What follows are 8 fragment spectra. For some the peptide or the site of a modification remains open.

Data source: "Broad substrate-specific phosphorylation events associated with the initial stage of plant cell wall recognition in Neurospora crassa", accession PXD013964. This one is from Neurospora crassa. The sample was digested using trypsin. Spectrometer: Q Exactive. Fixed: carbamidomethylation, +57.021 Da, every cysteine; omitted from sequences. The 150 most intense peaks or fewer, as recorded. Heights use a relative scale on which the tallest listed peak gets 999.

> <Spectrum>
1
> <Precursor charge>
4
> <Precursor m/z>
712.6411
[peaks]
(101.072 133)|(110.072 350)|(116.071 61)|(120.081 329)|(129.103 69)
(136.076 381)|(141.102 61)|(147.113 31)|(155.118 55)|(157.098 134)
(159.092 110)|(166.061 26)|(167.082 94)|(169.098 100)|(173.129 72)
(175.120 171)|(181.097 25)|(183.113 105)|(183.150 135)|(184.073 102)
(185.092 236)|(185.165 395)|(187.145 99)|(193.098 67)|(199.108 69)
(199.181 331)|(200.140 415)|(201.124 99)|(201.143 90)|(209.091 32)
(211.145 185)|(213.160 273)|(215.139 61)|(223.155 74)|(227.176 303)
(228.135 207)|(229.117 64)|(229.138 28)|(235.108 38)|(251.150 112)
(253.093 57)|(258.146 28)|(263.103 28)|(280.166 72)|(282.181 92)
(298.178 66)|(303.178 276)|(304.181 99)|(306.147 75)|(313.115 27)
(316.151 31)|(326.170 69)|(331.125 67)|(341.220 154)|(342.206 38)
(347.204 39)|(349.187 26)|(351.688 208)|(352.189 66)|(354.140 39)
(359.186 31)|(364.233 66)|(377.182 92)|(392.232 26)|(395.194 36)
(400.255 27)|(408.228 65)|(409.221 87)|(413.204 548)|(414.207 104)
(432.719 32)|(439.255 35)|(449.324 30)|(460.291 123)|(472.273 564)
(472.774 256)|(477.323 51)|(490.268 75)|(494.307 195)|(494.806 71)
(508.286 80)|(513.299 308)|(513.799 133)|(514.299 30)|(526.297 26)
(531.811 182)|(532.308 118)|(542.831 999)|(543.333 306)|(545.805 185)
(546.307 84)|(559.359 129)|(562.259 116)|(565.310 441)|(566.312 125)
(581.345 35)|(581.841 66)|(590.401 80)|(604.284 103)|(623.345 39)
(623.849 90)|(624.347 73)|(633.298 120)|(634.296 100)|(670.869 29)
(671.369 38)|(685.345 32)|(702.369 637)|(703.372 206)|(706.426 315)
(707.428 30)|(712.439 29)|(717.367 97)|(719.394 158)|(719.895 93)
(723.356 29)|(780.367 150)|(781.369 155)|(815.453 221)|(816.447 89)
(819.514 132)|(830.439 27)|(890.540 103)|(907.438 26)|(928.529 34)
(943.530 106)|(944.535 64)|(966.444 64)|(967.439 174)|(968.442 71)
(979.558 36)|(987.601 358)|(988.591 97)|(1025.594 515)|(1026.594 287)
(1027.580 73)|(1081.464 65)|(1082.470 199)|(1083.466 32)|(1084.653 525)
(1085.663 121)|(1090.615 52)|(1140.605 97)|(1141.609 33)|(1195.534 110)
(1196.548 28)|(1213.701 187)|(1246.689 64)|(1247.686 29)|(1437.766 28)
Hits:
* LLIHITHDFVGYPSLDPLIHGVFSR via the M+1 peak - 0.99
Bonds covered: 17 of 24
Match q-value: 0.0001
Ions assigned: 175.12 y1, 409.22 y3, 508.29 y4, 565.31 y5, 702.37 y6, 351.69 y6++, 815.45 y7, 408.23 y7++, 928.53 y8, 1025.59 y9, 513.30 y9++, 1140.61 y10, 670.87 y12++, 1437.77 y13, 719.39 y13++, 227.18 b2, 477.32 b4, 590.40 b5, 943.53 b8, 472.27 b8++, 1090.62 b9, 545.81 b9++, 1246.69 b11, 623.85 b11++, 490.27 y4-H2O, 685.35 y6-NH3, 199.18 a2, 449.32 a4, 280.17 int. PSL-H2O, 298.18 int. PSL, 316.15 int. SLD, 326.17 int. LDP, 354.14 int. THD, 364.23 int. LIH, 413.20 int. PSLD, 439.26 int. LDPL, 623.35 int. PSLDPL, 110.07 imm(H), 120.08 imm(F), 136.08 imm(Y), 352.19 y6++ M+1, 414.21 int. PSLD M+1, 472.77 b8++ M+1, 513.80 y9++ M+1, 514.30 y9++ M+2, 546.31 b9++ M+1, 566.31 y5 M+1, 624.35 b11++ M+1, 671.37 y12++ M+1, 703.37 y6 M+1, 719.90 y13++ M+1, 944.54 b8 M+1, 1026.59 y9 M+1, 1141.61 y10 M+1, 1247.69 b11 M+1

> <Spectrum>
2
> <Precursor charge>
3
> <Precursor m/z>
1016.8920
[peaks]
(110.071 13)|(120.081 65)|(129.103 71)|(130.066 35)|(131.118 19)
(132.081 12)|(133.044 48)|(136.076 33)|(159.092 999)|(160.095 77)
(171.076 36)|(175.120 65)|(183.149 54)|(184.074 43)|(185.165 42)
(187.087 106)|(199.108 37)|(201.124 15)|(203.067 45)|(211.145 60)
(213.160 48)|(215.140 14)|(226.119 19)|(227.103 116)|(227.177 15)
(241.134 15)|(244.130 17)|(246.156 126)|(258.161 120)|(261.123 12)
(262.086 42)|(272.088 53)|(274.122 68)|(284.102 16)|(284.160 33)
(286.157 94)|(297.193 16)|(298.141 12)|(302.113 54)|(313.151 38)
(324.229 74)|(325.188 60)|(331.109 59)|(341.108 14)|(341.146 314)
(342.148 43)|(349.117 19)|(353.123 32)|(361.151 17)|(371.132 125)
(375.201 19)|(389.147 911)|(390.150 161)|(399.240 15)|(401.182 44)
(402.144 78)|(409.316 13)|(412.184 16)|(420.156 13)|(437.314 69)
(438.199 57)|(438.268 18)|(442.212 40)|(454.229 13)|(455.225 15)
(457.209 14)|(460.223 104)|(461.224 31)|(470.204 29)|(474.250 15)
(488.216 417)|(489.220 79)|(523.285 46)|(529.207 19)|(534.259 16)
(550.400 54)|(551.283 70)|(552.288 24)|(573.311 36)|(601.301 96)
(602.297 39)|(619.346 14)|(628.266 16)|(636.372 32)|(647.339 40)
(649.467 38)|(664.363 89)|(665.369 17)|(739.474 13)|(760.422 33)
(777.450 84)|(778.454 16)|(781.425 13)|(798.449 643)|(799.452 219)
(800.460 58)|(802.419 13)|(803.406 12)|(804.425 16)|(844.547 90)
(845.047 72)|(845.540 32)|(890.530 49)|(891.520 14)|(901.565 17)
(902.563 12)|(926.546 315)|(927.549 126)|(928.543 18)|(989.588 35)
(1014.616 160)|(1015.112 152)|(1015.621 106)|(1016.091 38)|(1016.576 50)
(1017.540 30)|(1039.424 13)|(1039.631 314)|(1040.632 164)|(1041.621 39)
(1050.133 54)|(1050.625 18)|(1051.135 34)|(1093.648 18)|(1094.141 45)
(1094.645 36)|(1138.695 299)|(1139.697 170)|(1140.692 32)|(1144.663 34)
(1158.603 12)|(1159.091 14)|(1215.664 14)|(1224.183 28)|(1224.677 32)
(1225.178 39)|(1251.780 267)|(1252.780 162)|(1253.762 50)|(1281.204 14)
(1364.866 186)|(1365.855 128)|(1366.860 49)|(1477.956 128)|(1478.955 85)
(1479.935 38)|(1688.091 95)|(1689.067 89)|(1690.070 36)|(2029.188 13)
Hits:
* SDWVICTSAPENPILLLVLKPQVVEAR via the M+1 peak - 0.99
Bonds covered: 19 of 26
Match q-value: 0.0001
Ions assigned: 175.12 y1, 246.16 y2, 375.20 y3, 798.45 y7, 926.55 y8, 1039.63 y9, 1138.70 y10, 1251.78 y11, 1364.87 y12, 1477.96 y13, 739.47 y13++, 1688.09 y15, 844.55 y15++, 901.57 y16++, 1014.62 y18++, 1050.13 y19++, 1093.65 y20++, 1224.18 y22++, 203.07 b2, 389.15 b3, 488.22 b4, 601.30 b5, 781.43 y7-NH3, 1041.62 y19-NH3++, 1215.66 y22-NH3++, 371.13 b3-H2O, 470.20 b4-H2O, 361.15 a3, 460.22 a4, 183.15 int. PI-CO, 185.17 int. VI-CO, 199.11 int. PE-CO, 211.15 int. PI, 213.16 int. VI, 226.12 int. PQ, 227.10 int. PE, 227.18 int. IL, 258.16 int. WV-CO, 262.09 int. CT, 274.12 int. IC, 286.16 int. WV, 298.14 int. APE, 302.11 int. DW, 324.23 int. PIL, 325.19 int. NPI, 331.11 int. CTS-H2O, 341.15 int. PEN, 349.12 int. CTS, 399.24 int. WVI, 401.18 int. DWV, 412.18 int. APEN, 420.16 int. CTSA, 437.31 int. PILL, 438.20 int. PENP, 454.23 int. ENPI, 550.40 int. PILLL, 551.28 int. PENPI, 649.47 int. PILLLV, 133.04 imm(C(cam)), 159.09 imm(W), 160.10 imm(W) M+1, 342.15 int. PEN M+1, 390.15 b3 M+1, 461.22 a4 M+1, 489.22 b4 M+1, 552.29 int. PENPI M+1, 799.45 y7 M+1, 800.46 y7 M+2, 845.05 y15++ M+1, 927.55 y8 M+1, 1015.11 y18++ M+1, 1015.62 y18++ M+2, 1040.63 y9 M+1, 1094.14 y20++ M+1, 1094.65 y20++ M+2, 1139.70 y10 M+1, 1140.69 y10 M+2, 1224.68 y22++ M+1, 1225.18 y22++ M+2, 1252.78 y11 M+1, 1478.96 y13 M+1

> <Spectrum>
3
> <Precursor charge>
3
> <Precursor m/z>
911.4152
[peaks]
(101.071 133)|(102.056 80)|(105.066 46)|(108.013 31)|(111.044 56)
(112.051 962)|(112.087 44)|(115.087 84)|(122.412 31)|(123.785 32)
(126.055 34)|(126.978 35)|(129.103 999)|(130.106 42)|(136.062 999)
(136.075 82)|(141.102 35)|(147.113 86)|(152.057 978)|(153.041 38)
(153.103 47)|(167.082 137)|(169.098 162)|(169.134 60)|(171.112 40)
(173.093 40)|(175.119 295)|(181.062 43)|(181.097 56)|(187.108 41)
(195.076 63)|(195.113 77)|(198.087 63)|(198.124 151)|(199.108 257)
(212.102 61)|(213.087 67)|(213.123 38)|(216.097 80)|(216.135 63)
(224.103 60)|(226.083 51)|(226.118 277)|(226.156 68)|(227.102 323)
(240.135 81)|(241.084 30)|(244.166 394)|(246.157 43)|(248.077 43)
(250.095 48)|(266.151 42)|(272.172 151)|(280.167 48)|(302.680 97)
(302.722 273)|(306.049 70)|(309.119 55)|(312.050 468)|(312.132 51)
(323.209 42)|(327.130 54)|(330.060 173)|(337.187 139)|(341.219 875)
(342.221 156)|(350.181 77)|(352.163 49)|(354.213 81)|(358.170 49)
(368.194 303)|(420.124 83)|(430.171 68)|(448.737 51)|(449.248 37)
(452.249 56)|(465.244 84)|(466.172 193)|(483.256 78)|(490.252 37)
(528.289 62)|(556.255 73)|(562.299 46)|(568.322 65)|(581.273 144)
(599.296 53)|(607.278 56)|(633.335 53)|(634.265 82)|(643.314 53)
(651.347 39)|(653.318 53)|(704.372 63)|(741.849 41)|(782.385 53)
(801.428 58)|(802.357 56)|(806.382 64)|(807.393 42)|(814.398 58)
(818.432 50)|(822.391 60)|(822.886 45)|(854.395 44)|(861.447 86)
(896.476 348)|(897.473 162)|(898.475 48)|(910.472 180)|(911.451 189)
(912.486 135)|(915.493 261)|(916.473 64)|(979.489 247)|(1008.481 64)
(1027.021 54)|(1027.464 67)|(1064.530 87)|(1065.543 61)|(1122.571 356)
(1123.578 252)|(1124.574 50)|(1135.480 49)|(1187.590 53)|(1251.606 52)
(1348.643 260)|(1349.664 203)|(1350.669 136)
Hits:
* KSS(+79.97)T(+79.97)PAPAPQKEPEPEPTVEEPPK via the M+2 peak - 0.85
* KS(+79.97)ST(+79.97)PAPAPQKEPEPEPTVEEPPK via the M+2 peak - 0.10
Bonds covered: 8 of 23
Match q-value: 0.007
Ions assigned, assuming the first: 147.11 y1, 244.17 y2, 341.22 y3, 171.11 y3++, 599.30 y5, 896.48 y8, 448.74 y8++, 1122.57 y10, 1251.61 y11, 216.14 b2, 129.10 y1-H2O, 226.16 y2-H2O, 323.21 y3-H2O, 452.25 y4-H2O, 782.39 y7-NH3, 1008.48 y9-NH3, 1027.02 y19-NH3++, 198.12 b2-H2O, 199.11 b2-NH3, 466.17 b4-H3PO4, 634.27 b6-H3PO4, 802.36 b8-H3PO4, 1027.46 b10-H3PO4, 240.14 int. APA, 266.15 int. PAP, 337.19 int. PAPA, 354.21 int. PQK, 483.26 int. PQKE, 562.30 int. PAPAPQ, 651.35 int. PAPQKE, 653.32 int. PEPTVE, 101.07 imm(Q), 102.06 imm(E), 130.11 y1-H2O M+1, 342.22 y3 M+1, 897.47 y8 M+1, 898.48 y8 M+2, 1123.58 y10 M+1, 1124.57 y10 M+2

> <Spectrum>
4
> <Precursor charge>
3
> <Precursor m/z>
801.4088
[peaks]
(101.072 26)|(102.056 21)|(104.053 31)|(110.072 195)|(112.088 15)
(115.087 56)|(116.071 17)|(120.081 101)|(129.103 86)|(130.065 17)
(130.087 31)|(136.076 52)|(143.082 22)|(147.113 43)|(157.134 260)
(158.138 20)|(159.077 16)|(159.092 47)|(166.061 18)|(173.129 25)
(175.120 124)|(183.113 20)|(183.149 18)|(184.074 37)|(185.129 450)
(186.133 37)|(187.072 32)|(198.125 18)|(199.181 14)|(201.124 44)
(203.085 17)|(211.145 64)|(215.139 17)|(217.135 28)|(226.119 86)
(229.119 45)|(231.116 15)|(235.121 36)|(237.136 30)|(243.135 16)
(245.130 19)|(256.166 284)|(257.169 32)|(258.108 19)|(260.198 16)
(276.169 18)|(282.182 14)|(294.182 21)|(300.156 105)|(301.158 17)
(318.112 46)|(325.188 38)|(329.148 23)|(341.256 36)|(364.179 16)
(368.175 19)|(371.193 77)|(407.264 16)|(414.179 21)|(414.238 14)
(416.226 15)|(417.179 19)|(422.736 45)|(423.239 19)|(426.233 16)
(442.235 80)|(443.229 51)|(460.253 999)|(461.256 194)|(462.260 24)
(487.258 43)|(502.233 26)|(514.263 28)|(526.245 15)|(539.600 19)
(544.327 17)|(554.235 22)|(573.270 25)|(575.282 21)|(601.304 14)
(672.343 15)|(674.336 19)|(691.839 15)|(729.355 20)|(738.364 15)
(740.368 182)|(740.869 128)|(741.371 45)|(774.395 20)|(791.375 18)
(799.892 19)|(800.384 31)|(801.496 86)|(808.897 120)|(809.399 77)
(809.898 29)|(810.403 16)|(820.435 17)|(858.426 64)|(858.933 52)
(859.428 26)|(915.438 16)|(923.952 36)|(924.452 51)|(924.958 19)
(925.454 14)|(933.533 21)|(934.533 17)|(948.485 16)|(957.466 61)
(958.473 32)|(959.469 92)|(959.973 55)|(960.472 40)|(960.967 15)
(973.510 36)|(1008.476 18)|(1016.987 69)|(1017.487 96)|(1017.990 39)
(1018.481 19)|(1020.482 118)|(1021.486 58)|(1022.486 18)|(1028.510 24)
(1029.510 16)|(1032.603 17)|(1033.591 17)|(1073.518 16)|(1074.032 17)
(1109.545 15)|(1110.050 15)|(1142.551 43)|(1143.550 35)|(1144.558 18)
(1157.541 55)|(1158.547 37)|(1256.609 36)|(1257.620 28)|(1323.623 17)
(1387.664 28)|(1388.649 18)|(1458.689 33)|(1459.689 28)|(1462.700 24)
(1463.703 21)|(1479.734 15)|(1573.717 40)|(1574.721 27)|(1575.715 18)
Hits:
* LAAIDAMVHPFFDELRDPSTR via the M+1 peak - 0.99
Bonds covered: 15 of 20
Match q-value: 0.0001
Ions assigned: 175.12 y1, 276.17 y2, 460.25 y4, 575.28 y5, 422.74 y7++, 973.51 y8, 487.26 y8++, 691.84 y11++, 1479.73 y12, 740.37 y12++, 808.90 y13++, 858.43 y14++, 923.95 y15++, 959.47 y16++, 1016.99 y17++, 1073.52 y18++, 185.13 b2, 256.17 b3, 443.23 y4-NH3, 1462.70 y12-NH3, 915.44 y15-NH3++, 1008.48 y17-NH3++, 157.13 a2, 115.09 int. AA-CO, 143.08 int. AA, 159.08 int. DA-CO, 187.07 int. DA, 201.12 int. ID-CO, 203.09 int. AM, 215.14 int. EL-CO, 217.14 int. PF-CO, 229.12 int. ID, 231.12 int. MV, 235.12 int. HP, 237.14 int. VH, 243.14 int. EL, 245.13 int. PF, 300.16 int. AID, 318.11 int. DAM, 368.18 int. MVH, 371.19 int. AAID, 417.18 int. DAMV, 514.26 int. DELR, 102.06 imm(E), 104.05 imm(M), 110.07 imm(H), 112.09 imm(R-NH3), 120.08 imm(F), 158.14 a2 M+1, 186.13 b2 M+1, 257.17 b3 M+1, 301.16 int. AID M+1, 423.24 y7++ M+1, 461.26 y4 M+1, 462.26 y4 M+2, 740.87 y12++ M+1, 741.37 y12++ M+2, 809.40 y13++ M+1, 809.90 y13++ M+2, 810.40 y13++ M+3, 858.93 y14++ M+1, 859.43 y14++ M+2, 924.45 y15++ M+1, 924.96 y15++ M+2, 925.45 y15++ M+3, 959.97 y16++ M+1, 960.47 y16++ M+2, 960.97 y16++ M+3, 1017.49 y17++ M+1, 1017.99 y17++ M+2, 1463.70 y12-NH3 M+1

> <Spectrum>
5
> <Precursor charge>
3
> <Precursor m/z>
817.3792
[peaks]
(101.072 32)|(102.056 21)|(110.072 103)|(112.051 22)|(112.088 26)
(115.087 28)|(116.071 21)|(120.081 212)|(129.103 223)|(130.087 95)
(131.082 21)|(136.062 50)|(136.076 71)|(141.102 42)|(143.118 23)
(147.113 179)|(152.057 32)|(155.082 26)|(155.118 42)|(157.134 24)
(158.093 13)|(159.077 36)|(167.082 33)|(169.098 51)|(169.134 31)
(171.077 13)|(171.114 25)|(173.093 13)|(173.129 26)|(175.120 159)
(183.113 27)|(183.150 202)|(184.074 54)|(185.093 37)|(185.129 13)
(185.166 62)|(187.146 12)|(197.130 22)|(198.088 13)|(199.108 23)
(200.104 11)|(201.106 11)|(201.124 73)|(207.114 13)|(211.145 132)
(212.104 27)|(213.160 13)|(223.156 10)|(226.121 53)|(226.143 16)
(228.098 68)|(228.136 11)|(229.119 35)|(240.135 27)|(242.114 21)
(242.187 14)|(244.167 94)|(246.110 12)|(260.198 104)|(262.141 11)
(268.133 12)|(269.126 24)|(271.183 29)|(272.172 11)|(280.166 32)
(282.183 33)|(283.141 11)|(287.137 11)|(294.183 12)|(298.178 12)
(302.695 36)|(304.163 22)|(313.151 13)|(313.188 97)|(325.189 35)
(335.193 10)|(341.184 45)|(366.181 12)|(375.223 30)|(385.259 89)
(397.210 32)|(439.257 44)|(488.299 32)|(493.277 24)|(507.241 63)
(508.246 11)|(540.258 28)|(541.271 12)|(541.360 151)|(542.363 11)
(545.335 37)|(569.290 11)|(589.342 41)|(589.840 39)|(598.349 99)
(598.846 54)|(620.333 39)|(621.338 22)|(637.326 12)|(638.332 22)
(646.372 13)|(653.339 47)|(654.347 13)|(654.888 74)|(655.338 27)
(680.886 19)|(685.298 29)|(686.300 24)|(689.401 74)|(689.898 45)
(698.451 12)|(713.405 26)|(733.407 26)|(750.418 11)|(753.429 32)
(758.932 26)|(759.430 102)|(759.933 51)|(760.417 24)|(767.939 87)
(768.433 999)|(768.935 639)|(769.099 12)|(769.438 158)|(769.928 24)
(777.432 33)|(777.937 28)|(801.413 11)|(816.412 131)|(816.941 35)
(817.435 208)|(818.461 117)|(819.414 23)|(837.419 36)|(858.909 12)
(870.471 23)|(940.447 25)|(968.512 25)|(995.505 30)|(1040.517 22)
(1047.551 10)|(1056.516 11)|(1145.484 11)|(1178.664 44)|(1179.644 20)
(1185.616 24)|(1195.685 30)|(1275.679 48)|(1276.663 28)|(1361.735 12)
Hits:
* PLADT(+79.97)ASNGGSTLSLDHLITGSDK - 0.30
* PLADTASNGGS(+79.97)TLSLDHLITGSDK - 0.20
* PLADTAS(+79.97)NGGSTLSLDHLITGSDK - 0.20
* PLADTASNGGST(+79.97)LSLDHLITGSDK - 0.15
* something unlisted - 0.15
Ions assigned, assuming the first: 147.11 y1, 262.14 y2, 507.24 y5, 620.33 y6, 733.41 y7, 870.47 y8, 1185.62 y11, 211.15 b2, 282.18 b3, 397.21 b4, 129.10 y1-H2O, 130.09 y1-NH3, 183.15 a2, 110.07 imm(H), 508.25 y5 M+1, 621.34 y6 M+1

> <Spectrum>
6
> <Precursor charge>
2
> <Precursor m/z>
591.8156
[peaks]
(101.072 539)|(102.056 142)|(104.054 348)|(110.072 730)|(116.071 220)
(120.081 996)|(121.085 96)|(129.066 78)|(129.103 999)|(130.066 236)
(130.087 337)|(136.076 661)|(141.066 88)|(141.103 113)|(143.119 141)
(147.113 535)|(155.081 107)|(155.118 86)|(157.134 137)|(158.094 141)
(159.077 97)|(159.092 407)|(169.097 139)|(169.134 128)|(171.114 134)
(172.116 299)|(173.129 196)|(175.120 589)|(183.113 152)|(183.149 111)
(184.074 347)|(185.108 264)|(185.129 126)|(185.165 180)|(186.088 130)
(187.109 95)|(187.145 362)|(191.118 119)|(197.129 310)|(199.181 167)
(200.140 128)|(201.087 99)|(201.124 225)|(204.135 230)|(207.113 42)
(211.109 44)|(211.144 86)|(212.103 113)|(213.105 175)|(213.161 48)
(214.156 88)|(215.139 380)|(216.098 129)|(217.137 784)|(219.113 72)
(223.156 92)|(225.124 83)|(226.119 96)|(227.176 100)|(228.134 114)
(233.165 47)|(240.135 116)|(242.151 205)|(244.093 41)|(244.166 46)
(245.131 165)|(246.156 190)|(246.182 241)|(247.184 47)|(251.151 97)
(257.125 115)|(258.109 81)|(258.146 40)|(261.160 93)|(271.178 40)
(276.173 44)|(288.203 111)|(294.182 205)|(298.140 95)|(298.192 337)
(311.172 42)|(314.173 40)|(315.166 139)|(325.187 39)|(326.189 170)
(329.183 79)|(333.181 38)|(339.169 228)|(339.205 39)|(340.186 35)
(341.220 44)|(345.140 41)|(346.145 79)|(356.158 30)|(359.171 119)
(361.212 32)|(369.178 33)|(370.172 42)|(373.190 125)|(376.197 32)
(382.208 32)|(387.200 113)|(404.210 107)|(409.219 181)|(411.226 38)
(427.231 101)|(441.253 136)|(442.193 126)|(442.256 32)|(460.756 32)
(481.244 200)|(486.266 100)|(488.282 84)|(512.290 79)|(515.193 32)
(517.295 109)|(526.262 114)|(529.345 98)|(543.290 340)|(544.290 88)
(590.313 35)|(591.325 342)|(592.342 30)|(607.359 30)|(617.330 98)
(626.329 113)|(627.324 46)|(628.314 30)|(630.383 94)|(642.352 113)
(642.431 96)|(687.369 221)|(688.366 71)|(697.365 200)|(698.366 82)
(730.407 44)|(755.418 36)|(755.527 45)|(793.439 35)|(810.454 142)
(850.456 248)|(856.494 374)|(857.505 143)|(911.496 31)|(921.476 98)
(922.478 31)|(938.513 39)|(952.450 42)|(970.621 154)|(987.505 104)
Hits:
* MLQIANAFFK - 0.98
Precursor error: -8.5 ppm
Bonds covered: 8 of 9
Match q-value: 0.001
Ions assigned: 147.11 y1, 294.18 y2, 441.25 y3, 512.29 y4, 626.33 y5, 697.37 y6, 810.45 y7, 938.51 y8, 245.13 b2, 373.19 b3, 486.27 b4, 129.10 y1-H2O, 130.09 y1-NH3, 276.17 y2-H2O, 793.44 y7-NH3, 921.48 y8-NH3, 356.16 b3-NH3, 217.14 a2, 257.13 int. ANA, 427.23 int. QIAN, 101.07 imm(Q), 104.05 imm(M), 120.08 imm(F), 121.09 imm(F) M+1, 442.26 y3 M+1, 698.37 y6 M+1, 922.48 y8-NH3 M+1

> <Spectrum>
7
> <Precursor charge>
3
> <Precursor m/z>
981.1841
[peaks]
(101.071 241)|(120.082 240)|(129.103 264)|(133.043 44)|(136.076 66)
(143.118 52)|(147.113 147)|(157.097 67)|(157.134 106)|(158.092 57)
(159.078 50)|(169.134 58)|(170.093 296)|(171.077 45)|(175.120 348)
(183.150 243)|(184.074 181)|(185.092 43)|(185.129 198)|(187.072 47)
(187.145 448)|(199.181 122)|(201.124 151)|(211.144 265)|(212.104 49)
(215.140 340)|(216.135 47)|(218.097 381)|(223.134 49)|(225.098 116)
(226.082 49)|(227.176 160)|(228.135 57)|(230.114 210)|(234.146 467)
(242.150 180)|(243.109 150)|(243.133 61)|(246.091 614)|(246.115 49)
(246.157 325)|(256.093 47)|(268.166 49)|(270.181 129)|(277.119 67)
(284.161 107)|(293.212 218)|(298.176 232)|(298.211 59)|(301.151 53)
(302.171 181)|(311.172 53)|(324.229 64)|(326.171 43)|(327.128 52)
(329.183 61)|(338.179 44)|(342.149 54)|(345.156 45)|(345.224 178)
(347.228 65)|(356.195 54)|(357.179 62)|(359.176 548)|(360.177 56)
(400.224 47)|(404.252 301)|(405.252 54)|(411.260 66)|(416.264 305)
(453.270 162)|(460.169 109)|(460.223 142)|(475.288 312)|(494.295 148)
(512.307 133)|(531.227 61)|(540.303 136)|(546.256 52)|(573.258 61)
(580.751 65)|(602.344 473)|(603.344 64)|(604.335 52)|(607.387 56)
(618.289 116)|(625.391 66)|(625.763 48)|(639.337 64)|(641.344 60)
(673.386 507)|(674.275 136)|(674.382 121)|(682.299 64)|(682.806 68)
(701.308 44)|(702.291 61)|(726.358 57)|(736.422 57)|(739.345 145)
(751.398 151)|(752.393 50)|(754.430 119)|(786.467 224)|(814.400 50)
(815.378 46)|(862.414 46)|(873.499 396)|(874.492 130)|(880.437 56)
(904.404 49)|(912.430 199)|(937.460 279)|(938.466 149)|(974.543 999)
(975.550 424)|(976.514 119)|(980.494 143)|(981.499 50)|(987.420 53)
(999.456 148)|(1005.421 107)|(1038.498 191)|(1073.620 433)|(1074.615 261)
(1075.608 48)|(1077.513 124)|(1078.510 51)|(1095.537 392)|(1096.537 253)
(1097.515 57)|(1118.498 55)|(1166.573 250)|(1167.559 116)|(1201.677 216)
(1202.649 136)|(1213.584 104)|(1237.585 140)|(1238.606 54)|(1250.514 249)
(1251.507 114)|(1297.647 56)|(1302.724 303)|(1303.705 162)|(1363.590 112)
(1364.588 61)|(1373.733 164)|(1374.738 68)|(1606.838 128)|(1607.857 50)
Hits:
* TISPILEADSADLQ(+0.98)LATQVTSLAWAVAR - 0.50
* TISPILEADSADLQLATQVTSLAWAVAR via the M+1 peak - 0.25
* TISPILEADSADLQLATQ(+0.98)VTSLAWAVAR - 0.15
Ions assigned, assuming the first: 175.12 y1, 246.16 y2, 345.22 y3, 416.26 y4, 602.34 y5, 673.39 y6, 786.47 y7, 873.50 y8, 974.54 y9, 1073.62 y10, 1201.68 y11, 1302.72 y12, 1373.73 y13, 215.14 b2, 302.17 b3, 512.31 b5, 625.39 b6, 754.43 b7, 1213.58 b12, 158.09 y1-NH3, 284.16 b3-H2O, 494.30 b5-H2O, 607.39 b6-H2O, 736.42 b7-H2O, 187.15 a2, 242.15 int. AVA, 298.18 int. ISP, 301.15 int. ATQ, 311.17 int. TQV-H2O, 324.23 int. PIL, 329.18 int. TQV, 400.22 int. ATQV, 411.26 int. ISPI, 453.27 int. PILE, 639.34 int. PILEAD, 101.07 imm(Q), 603.34 y5 M+1, 975.55 y9 M+1, 1074.62 y10 M+1, 1374.74 y13 M+1

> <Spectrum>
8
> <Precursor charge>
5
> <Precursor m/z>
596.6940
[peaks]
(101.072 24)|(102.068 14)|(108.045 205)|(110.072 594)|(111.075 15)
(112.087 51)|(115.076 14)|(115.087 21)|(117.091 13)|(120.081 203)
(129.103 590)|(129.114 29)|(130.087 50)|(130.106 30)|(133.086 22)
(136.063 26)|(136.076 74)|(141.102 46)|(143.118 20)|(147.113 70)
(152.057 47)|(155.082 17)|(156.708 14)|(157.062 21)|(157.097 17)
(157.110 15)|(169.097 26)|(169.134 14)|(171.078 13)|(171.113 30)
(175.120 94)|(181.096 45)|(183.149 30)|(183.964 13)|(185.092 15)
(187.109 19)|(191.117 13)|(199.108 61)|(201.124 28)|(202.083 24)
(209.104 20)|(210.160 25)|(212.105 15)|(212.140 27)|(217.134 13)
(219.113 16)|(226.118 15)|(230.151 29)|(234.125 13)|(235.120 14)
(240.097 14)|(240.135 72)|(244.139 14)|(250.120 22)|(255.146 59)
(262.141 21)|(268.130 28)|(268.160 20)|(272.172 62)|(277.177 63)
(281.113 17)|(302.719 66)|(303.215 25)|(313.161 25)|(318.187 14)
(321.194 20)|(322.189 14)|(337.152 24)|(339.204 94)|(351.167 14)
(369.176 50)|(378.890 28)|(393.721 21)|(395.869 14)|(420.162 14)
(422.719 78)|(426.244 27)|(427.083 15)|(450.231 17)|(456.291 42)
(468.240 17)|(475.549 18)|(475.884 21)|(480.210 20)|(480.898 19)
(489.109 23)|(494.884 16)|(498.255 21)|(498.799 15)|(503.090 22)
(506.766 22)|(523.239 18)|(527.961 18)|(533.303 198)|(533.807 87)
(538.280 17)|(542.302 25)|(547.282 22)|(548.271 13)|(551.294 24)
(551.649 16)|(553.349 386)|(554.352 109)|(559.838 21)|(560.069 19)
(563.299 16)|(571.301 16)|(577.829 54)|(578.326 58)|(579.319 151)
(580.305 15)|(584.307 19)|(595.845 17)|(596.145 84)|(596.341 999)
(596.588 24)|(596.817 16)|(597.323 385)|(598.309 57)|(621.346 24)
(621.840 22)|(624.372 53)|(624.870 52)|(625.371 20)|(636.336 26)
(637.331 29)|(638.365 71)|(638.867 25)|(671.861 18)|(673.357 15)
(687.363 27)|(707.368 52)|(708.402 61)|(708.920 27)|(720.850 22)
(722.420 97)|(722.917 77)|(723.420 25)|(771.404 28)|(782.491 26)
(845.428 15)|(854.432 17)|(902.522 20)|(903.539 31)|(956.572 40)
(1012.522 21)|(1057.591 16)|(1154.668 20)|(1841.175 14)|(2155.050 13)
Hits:
* RSS(+79.97)IHQQQQHNGGPTSPTSSTKPALPR via the M+2 peak - 0.45
* RS(+79.97)SIHQQQQHNGGPTSPTSSTKPALPR via the M+2 peak - 0.45
Ions assigned, assuming the first: 175.12 y1, 272.17 y2, 456.29 y4, 553.35 y5, 277.18 y5++, 782.49 y7, 956.57 y9, 1057.59 y10, 1154.67 y11, 577.83 y11++, 621.35 y12++, 671.86 y13++, 244.14 b2, 523.24 b8++, 475.55 b11+++, 157.11 y1-H2O, 255.15 y2-NH3, 313.16 b3-H3PO4, 426.24 b4-H3PO4, 563.30 b5-H3PO4, 538.28 b9-H3PO4++, 720.85 b13-H3PO4++, 129.11 a1, 212.11 int. GGP, 101.07 imm(Q), 110.07 imm(H), 112.09 imm(R-NH3), 111.08 imm(H) M+1, 475.88 b11+++ M+1, 554.35 y5 M+1, 578.33 y11++ M+1